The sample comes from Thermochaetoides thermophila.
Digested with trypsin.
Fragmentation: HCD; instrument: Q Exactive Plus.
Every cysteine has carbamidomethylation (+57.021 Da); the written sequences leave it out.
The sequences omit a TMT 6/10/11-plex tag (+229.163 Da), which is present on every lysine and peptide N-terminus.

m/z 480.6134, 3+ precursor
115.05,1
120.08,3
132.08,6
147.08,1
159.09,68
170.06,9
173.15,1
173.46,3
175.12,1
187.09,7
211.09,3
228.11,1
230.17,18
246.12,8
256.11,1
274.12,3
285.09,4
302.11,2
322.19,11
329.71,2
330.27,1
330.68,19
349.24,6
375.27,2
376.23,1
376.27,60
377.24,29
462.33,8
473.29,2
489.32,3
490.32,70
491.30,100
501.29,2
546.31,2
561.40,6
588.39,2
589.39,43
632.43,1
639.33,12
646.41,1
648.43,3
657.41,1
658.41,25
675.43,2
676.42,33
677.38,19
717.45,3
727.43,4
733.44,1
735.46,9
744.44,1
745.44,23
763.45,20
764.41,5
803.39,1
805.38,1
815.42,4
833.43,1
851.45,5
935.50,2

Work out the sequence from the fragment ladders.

The precursor at m/z 480.6134 with charge 3+ has a neutral mass of 1438.818 Da.

The y ions, taken from the C-terminus, build up from water plus a proton (19.018):
y1 376.27: +357.25 = K(+229.16)
y2 491.30: +115.03 = D
y3 677.38: +186.08 = W
y4 764.41: +87.03 = S
y5 851.45: +87.04 = S
Mass difference, last y ion to MH+: 588.38 = an open gap

Series: b; read from: N-terminus; start: a proton (1.007):
b1 377.24: +376.23 = F with the terminal +229.16
b2 490.32: +113.08 = L/I
b3 589.39: +99.07 = V
b4 676.42: +87.03 = S
b5 763.45: +87.03 = S
From: last b ion; to: whole peptide (MH+ - H2O); difference: 658.37 = an open gap

Answer: the peptide is FLVSSWDK, with calculated mass 1438.823 Da. The steps do not tell L from I, so the letters chosen there are not shown by the ladders.

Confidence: 0.99
Identified fragments:
y2: 491.30
b2: 490.32
immonium W: 159.09
y1: 376.27
b3: 589.39
b4: 676.42
b1: 377.24
b4-18: 658.41
b5-18: 745.44
b5: 763.45
y3: 677.38
y3-17(2+): 330.68
whole tag: 230.17
a5: 735.46
internal-SW-28: 246.12
a2: 462.33
a3: 561.40
a1: 349.24
y4: 764.41
y5: 851.45
internal-SW: 274.12
a4: 648.43
immonium F: 120.08
y2-18: 473.29
internal-WD: 302.11
internal-SW-18: 256.11
y5-18: 833.43